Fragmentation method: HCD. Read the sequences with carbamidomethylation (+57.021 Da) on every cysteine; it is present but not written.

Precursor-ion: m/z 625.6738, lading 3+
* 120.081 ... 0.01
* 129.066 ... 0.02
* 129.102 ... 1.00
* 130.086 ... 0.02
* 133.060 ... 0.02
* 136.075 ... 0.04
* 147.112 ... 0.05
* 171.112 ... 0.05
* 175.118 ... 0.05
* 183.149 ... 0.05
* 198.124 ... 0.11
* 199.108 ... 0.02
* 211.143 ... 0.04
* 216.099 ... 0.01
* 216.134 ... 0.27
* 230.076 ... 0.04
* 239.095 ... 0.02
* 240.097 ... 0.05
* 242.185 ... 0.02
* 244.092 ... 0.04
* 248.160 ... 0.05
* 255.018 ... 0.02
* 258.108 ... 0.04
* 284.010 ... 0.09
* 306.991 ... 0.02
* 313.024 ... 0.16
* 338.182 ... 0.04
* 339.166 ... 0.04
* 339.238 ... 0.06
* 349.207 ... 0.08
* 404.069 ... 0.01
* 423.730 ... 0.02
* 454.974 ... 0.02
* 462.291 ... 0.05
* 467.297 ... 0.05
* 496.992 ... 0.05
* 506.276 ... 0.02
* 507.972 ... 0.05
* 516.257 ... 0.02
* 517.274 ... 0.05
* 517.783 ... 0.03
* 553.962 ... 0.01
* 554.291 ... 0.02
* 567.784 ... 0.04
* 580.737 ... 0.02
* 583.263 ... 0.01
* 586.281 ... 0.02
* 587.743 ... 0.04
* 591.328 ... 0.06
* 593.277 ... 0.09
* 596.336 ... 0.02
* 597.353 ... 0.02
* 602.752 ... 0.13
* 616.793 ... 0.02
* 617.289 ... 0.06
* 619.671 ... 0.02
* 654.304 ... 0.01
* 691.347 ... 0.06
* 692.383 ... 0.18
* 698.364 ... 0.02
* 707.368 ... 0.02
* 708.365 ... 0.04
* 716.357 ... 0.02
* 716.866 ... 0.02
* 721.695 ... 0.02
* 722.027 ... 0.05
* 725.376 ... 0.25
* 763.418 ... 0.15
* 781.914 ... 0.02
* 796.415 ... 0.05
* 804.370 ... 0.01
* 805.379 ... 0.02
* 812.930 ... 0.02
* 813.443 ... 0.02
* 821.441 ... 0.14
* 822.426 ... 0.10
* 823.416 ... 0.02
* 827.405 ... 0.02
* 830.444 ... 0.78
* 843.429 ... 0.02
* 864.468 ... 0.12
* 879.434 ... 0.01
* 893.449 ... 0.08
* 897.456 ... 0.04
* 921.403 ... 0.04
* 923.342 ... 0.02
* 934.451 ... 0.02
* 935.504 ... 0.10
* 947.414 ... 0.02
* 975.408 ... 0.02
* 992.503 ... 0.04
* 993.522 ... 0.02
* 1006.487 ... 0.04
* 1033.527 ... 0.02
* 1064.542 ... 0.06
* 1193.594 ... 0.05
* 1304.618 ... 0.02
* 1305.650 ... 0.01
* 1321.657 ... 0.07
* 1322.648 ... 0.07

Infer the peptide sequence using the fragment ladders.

For precursor m/z 625.6738 and charge 3+: neutral mass 1874.000 Da.

y series, reading in from the C-terminus, initial value water plus a proton (19.018):
y1 147.112: +128.094 = K
y2 248.160: +101.048 = T
y3 349.207: +101.047 = T
y4 462.291: +113.084 = L/I
y5 591.328: +129.037 = E
y6 692.383: +101.055 = T
y7 763.418: +71.035 = A
y8 864.468: +101.050 = T
y9 935.504: +71.036 = A
y10 1064.542: +129.038 = E
y11 1193.594: +129.052 = E
y12 1321.657: +128.063 = Q
Intact peptide (MH+) less the final y ion: 553.35 = an unresolved gap

These singly charged ions give only part of the sequence: [553.35]QEEATATELTTK. L = Leu or Ile.

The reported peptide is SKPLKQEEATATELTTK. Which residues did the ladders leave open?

553.35 = SKPLK (calculated 553.359)
Calculated mass 1874.000 Da; observed 1874.000 Da.

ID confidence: secure
Peaks accounted for:
mz,ion
147.112,y1
248.160,y2
349.207,y3
462.291,y4
591.328,y5
692.383,y6
763.418,y7
864.468,y8
935.504,y9
1064.542,y10
1193.594,y11
1321.657,y12
725.376,y13²⁺
781.914,y14²⁺
830.444,y15²⁺
553.962,y15³⁺
216.134,b2
506.276,b9²⁺
707.368,b13²⁺
129.102,y1-H2O
130.086,y1-NH3
338.182,y6-NH3²⁺
423.730,y8-H2O²⁺
1304.618,y12-NH3
716.866,y13-NH3²⁺
821.441,y15-H2O²⁺
198.124,b2-H2O
199.108,b2-NH3
993.522,b9-H2O
698.364,b13-H2O²⁺
619.671,precursor-H2O³⁺
183.149,PL-CO internal
211.143,PL internal
240.097,QE-H2O internal
242.185,LK internal
258.108,QE internal
339.238,KPL internal
467.297,PLKQ internal
596.336,PLKQE internal
554.291,y15³⁺ isotope